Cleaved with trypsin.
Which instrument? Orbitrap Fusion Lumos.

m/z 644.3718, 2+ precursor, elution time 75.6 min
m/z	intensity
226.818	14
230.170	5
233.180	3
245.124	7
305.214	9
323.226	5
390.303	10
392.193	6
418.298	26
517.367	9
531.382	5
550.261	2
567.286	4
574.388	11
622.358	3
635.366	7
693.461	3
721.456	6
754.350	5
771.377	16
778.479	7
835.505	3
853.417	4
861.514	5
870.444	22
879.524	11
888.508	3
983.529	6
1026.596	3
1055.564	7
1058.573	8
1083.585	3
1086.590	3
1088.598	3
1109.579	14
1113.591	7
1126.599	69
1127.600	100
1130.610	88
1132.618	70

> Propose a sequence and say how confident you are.
* (tmtpro)-LVGFGTFSR - 99%

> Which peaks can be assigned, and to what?
y2-NH3: 245.124
intact tag: 305.214
a1: 390.303
y3-NH3: 392.193
b1: 418.298
b2: 517.367
y5-NH3: 550.261
y5: 567.286
b3: 574.388
parent-H2O++: 635.366
a4: 693.461
b4: 721.456
y7-NH3: 754.350
y7: 771.377
b5: 778.479
y8-NH3: 853.417
b6-H2O: 861.514
y8: 870.444
b6: 879.524
b7: 1026.596

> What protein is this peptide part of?
DNA-binding protein HU-alpha (HU-2) (hua, Q6MLB0), residues 44 to 52.